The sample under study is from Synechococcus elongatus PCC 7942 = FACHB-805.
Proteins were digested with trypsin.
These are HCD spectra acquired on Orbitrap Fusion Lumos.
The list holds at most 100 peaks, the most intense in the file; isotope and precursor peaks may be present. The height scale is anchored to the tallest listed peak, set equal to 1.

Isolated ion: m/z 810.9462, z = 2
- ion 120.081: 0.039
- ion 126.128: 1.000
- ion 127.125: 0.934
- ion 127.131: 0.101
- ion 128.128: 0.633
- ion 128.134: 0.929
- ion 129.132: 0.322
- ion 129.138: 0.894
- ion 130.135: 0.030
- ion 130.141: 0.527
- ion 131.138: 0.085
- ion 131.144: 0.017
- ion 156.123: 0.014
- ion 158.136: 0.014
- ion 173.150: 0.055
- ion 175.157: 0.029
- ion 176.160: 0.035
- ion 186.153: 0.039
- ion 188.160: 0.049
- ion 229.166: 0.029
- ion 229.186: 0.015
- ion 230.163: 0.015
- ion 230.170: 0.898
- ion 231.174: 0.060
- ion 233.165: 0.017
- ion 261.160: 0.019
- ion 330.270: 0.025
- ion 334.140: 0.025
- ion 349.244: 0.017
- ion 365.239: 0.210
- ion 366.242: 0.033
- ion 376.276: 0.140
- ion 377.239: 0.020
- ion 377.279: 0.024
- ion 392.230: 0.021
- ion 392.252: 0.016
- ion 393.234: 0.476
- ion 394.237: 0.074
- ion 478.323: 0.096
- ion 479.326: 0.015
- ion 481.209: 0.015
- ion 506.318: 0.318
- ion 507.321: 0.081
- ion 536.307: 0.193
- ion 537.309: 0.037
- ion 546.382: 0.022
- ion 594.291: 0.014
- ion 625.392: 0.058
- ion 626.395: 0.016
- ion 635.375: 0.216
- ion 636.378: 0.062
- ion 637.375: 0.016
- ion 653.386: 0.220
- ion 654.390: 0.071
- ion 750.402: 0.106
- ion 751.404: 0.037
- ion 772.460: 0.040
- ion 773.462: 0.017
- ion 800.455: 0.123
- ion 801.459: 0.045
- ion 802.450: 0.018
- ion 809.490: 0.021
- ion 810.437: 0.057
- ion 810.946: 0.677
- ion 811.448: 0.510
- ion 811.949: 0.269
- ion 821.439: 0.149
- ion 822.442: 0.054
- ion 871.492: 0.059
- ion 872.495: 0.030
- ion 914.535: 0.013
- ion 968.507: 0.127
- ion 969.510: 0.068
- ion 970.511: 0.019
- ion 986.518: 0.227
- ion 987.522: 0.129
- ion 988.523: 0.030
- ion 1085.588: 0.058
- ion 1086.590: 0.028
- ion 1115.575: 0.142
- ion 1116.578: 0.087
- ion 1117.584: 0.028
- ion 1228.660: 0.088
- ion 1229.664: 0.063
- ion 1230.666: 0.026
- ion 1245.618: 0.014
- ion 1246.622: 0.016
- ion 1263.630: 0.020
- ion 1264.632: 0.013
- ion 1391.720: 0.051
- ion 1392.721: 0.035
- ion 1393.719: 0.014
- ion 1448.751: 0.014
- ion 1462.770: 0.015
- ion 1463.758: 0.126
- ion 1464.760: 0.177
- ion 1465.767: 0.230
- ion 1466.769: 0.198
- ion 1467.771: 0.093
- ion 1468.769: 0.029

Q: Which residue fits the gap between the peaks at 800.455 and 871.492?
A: The spacing of 71.037 matches alanine (A), whose residue mass is 71.037.

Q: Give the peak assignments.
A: 376.276 [y1 +K(tmt)] | 536.307 [y2 +C(cam)] | 635.375 [y3 +V] | 750.402 [y4 +D] | 821.439 [y5 +A] | 968.507 [y6 +F] | 1115.575 [y7 +F] | 1228.660 [y8 +L] | 393.234 [b1 +(tmt)-Y] | 506.318 [b2 +L] | 653.386 [b3 +F] | 800.455 [b4 +F] | 871.492 [b5 +A] | 986.518 [b6 +D] | 1085.588 [b7 +V] | 1245.618 [b8 +C(cam)] | 365.239 [a1] | 478.323 [a2] | 625.392 [a3] | 772.460 [a4] | 810.946 [parent^2] | 233.165 [LF-28 internal] | 261.160 [LF internal] | 334.140 [FAD internal] | 481.209 [FFAD internal] | 120.081 [imm. F] | 230.170 [intact tag] | 126.128 [reporter ion] | 127.125 [reporter ion] | 127.131 [reporter ion] | 128.128 [reporter ion] | 128.134 [reporter ion] | 129.132 [reporter ion] | 129.138 [reporter ion] | 130.135 [reporter ion] | 130.141 [reporter ion] | 131.138 [reporter ion] | 131.144 [reporter ion] | 231.174 [intact tag isotope] | 366.242 [a1 isotope] | 377.279 [y1 isotope] | 394.237 [b1 isotope] | 479.326 [a2 isotope] | 507.321 [b2 isotope] | 537.309 [y2 isotope] | 626.395 [a3 isotope] | 636.378 [y3 isotope] | 637.375 [y3 2nd isotope] | 654.390 [b3 isotope] | 751.404 [y4 isotope] | 773.462 [a4 isotope] | 801.459 [b4 isotope] | 802.450 [b4 2nd isotope] | 811.448 [parent^2 isotope] | 811.949 [parent^2 2nd isotope] | 822.442 [y5 isotope] | 872.495 [b5 isotope] | 969.510 [y6 isotope] | 970.511 [y6 2nd isotope] | 987.522 [b6 isotope] | 988.523 [b6 2nd isotope] | 1086.590 [b7 isotope] | 1116.578 [y7 isotope] | 1117.584 [y7 2nd isotope] | 1229.664 [y8 isotope] | 1230.666 [y8 2nd isotope] | 1246.622 [b8 isotope]

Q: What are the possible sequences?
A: (tmt)-YLFFADVC(cam)K(tmt) (0.99)

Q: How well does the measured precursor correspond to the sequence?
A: Using the theoretical m/z of 810.9466, one obtains an error of -0.5 ppm.

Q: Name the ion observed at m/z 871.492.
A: The ion observed at m/z 871.492 is b5. It represents the first 5 residues (YLFFA), charge 1+.

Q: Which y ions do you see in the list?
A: y1, y2, y3, y4, y5, y6, y7 and y8.